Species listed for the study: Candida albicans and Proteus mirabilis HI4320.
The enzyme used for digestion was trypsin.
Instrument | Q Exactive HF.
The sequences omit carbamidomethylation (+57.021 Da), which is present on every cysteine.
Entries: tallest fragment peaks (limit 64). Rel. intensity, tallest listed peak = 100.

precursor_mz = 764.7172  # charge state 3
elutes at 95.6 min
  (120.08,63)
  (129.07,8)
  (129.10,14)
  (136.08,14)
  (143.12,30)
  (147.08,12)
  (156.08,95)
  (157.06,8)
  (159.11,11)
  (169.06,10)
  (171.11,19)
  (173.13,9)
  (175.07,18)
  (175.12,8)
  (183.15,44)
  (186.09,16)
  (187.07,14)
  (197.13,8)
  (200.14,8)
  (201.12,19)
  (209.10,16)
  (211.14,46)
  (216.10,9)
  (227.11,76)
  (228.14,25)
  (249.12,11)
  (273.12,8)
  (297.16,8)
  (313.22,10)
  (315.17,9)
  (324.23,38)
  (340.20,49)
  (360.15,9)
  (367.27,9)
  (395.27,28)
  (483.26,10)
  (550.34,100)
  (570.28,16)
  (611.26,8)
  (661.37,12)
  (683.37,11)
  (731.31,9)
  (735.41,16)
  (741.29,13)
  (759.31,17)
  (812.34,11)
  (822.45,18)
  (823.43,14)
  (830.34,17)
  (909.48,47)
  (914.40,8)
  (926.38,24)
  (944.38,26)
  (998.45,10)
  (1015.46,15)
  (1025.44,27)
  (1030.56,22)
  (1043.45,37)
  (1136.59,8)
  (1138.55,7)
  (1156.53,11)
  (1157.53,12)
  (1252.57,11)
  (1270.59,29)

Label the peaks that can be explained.
156.08	y1 +H
227.11	y2 +A
340.20	y3 +I
550.34	y5 +PI
735.41	y7 +GQ
822.45	y8 +S
909.48	y9 +S
1136.59	y12 +GGI
187.07	b2 +EG
759.31	b7
830.34	b8 +A
944.38	b10 +GG
1043.45	b11 +V
1156.53	b12 +L
1270.59	b14 +GG
209.10	y2-H2O
661.37	y6-NH3
169.06	b2-H2O
741.29	b7-H2O
812.34	b8-H2O
926.38	b10-H2O
1025.44	b11-H2O
1138.55	b12-H2O
1252.57	b14-H2O
731.31	a7
1015.46	a11
129.07	int AG
143.12	int LG-CO
147.08	int SS-CO
157.06	int SS-H2O
171.11	int LG
173.13	int IS-CO
175.07	int SS
183.15	int PI-CO
186.09	int GQ
201.12	int IS
211.14	int PI
228.14	int LGG
273.12	int SGQ
315.17	int GGIS
324.23	int PII
360.15	int SSGQ
395.27	int PIIA
120.08	immonium F
1157.53	b12+i

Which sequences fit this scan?
EGFSSNHAGGVLGGISSGQPIIAH
Match confidence: high, 99%

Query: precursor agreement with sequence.
Calculation gives m/z 764.7171, hence an error of +0.1 ppm.

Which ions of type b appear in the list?
b2, b7, b8, b10, b11, b12 and b14.

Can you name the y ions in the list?
y1, y2, y3, y5, y7, y8, y9 and y12.

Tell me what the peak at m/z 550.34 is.
Peak at m/z 550.34, assigned y5: the last 5 residues (PIIAH), charge 1+.